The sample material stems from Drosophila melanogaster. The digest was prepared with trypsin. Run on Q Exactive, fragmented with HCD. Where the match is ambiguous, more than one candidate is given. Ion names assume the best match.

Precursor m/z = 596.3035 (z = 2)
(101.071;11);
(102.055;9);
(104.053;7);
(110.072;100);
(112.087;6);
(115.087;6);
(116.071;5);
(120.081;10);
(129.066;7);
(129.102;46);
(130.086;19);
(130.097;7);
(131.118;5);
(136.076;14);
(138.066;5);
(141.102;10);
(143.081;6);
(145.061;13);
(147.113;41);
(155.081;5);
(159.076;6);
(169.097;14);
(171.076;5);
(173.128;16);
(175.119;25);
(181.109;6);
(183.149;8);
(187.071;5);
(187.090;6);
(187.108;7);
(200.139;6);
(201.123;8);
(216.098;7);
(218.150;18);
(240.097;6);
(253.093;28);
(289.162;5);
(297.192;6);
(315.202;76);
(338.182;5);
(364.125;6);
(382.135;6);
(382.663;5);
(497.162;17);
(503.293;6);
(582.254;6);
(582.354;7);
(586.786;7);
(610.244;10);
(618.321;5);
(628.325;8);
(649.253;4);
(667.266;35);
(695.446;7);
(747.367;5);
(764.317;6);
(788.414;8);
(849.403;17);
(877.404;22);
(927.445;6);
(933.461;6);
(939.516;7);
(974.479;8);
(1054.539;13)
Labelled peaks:
- imm. E, 102.06
- imm. H, 110.07
- y1-18, 129.10
- y1-17, 130.09
- internal PA-28, 141.10
- y1, 147.11
- internal GP, 155.08
- internal PA, 169.10
- y2-18, 200.14
- y2-17, 201.12
- y2, 218.15
- b2, 253.09
- y3-18, 297.19
- y3, 315.20
- b3-18, 364.13
- b3, 382.14
- b7^2, 382.66
- b4, 497.16
- a5, 582.25
- y6, 582.35
- b5, 610.24
- b6-18, 649.25
- b6, 667.27
- y7, 695.45
- b7, 764.32
- a8, 849.40
- b8, 877.40
- y9, 939.52
- y10, 1054.54
Putative IDs: {"HDEDLGPLPAK": 0.99}
Modifications: none
Chemical formula: C52H82N14O18
Precursor mass error: -0.6 ppm
Intensity explained: 67%
From protein: RE25723p (Dmel\CG8173, Q9VX24)
Residues: 127-137
Species: Drosophila melanogaster
Neutral mass: 1190.592 Da